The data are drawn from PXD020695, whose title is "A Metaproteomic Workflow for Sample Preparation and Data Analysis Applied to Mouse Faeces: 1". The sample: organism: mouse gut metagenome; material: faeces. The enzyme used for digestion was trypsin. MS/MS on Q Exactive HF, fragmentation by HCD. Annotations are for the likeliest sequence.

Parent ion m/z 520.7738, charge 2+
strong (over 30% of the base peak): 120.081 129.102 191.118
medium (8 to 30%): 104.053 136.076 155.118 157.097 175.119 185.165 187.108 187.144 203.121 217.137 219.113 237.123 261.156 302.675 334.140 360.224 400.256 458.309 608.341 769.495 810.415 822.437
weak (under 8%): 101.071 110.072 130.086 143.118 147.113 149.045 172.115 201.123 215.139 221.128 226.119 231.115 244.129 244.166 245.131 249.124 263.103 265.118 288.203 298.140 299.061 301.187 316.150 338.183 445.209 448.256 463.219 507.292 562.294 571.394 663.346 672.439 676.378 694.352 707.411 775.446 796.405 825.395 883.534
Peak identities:
- y1, 147.113
- y2, 261.156
- y3, 360.224
- y4, 507.292
- y5, 608.341
- y6, 707.411
- y7, 822.437
- b2, 219.113
- b3, 334.140
- y1-H2O, 129.102
- y1-NH3, 130.086
- y2-NH3, 244.129
- a2, 191.118
- internal-DVT-H2O, 298.140
- internal-DVT, 316.150
- internal-FDVT, 463.219
- imm F, 120.081
Rank 1: AFDVTFVNK [high, 99%]
Molecular formula: C49H73N11O14
Precursor error: -0.8 ppm
Matched intensity: 45%
Observed mass: 1039.533 Da